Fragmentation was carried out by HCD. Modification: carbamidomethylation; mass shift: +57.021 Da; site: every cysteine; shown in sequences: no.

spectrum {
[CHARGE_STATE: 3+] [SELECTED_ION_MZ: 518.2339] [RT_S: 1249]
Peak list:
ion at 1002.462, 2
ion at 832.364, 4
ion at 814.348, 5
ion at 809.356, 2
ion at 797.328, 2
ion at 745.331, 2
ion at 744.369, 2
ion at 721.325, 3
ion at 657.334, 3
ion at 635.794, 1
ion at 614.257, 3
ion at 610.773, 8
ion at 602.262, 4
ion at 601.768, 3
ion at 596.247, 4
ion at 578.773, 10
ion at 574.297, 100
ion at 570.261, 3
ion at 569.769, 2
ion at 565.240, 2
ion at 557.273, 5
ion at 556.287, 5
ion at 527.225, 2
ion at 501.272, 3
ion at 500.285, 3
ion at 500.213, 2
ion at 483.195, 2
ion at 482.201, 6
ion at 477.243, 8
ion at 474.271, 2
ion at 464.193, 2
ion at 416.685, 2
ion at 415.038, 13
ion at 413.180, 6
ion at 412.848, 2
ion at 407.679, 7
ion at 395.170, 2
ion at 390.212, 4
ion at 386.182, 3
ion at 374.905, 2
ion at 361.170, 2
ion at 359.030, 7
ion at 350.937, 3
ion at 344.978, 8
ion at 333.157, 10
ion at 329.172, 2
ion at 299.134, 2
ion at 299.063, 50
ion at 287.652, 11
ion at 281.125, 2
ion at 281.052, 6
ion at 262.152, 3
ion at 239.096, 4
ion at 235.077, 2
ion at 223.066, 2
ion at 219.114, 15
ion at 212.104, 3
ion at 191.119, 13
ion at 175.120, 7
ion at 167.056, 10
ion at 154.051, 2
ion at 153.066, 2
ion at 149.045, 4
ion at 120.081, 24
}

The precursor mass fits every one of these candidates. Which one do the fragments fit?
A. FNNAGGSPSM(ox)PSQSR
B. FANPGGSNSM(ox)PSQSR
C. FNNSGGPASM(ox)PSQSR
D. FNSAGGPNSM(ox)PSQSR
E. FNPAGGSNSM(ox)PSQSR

Result: B, FANPGGSNSM(ox)PSQSR.

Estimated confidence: near certain, 99%
Peak labels:
175.120: y1
262.152: y2
390.212: y3
477.243: y4
574.297: y5
287.652: y5++
721.325: y6
361.170: y6++
610.773: y12++
219.114: b2
333.157: b3
745.331: b8
832.364: b9
556.287: y5-H2O
557.273: y5-NH3
657.334: y6-CH4SO
329.172: y6-CH4SO++
744.369: y7-CH4SO
1002.462: y10-CH4SO
578.773: y12-CH4SO++
601.768: y12-H2O++
602.262: y12-NH3++
413.180: b4-NH3
527.225: b6-NH3
614.257: b7-NH3
814.348: b9-H2O
191.119: a2
212.104: internal NP
235.077: internal SM(ox)
299.134: internal PGGS
500.213: internal PGGSNS
120.081: imm(F)